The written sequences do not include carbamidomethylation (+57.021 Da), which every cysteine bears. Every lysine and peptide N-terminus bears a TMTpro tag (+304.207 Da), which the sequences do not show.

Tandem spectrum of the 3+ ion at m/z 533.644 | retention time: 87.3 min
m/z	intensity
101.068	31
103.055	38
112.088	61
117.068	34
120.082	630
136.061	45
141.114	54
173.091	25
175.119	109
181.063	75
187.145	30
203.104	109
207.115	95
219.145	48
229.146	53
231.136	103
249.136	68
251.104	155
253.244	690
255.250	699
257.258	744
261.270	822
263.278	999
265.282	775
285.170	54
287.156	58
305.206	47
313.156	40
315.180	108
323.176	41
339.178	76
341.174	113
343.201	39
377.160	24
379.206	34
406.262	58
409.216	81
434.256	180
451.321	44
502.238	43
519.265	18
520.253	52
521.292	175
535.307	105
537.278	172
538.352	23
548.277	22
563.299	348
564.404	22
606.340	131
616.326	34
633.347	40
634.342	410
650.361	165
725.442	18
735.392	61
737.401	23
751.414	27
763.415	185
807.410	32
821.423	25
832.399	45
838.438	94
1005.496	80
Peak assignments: 406.262 is b1+; 451.321 is y1+; 521.292 is b2+; 538.352 is y2+; 763.415 is b4+
Peptide call: TDLEIANSK
Estimated confidence: fairly high
Modified residues: only the fixed ones | Elemental formula: C57[13C]14H121N13[15N]4O23 | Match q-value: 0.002 | Stretches of unproven order: L3-E4, I5-N7

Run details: Organism: Cricetulus griseus. Recorded for this sample: run type: fraction series; strain: CHO-K1 GS; material: cells; extract: tryptic peptides, high pH reversed-phase fraction; fraction: fraction 2. The digest was prepared with trypsin. The experiment used timsTOF Pro as its mass spectrometer.